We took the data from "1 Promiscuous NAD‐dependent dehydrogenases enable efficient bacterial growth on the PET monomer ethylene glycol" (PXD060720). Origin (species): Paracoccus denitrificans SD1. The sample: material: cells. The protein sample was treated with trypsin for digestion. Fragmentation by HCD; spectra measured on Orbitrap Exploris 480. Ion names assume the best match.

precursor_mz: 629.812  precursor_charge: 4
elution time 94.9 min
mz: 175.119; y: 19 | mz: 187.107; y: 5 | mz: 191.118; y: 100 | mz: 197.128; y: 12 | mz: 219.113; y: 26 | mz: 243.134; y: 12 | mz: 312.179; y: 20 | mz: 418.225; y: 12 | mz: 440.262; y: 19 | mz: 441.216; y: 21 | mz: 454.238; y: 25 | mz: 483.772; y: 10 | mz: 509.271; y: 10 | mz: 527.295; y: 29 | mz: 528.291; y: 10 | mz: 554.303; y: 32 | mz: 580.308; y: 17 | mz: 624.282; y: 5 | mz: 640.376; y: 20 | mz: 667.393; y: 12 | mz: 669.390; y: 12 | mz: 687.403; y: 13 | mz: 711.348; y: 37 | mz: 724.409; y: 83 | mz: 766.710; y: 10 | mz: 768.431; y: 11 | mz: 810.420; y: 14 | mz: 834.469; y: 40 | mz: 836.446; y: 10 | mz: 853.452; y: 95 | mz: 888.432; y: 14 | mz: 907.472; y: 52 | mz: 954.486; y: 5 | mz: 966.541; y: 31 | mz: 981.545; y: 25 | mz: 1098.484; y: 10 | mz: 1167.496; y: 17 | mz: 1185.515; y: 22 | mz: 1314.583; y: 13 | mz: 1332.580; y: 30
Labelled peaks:
y1	175.119
y2	312.179
y3	441.216
y4	554.303
y5	667.393
y6	724.409
y7	853.452
y8	966.541
y8^2+	483.772
y15^2+	888.432
y20^3+	766.710
b2	219.113
y7-18^2+	418.225
a2	191.118
internal-SV	187.107
internal-IE	243.134
Sequences that fit:
1. AFSVQAHPEFSDSFIEGLIEHR (confidence 90%)
Modified residues: none; Elemental formula: C114H166N30O35; Monoisotopic mass: 2515.2132 Da; Matched intensity: 52%; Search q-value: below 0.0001; Protein's organism: Paracoccus denitrificans; Residues the ladder does not order: A1-F2, S3-H7, P8-F14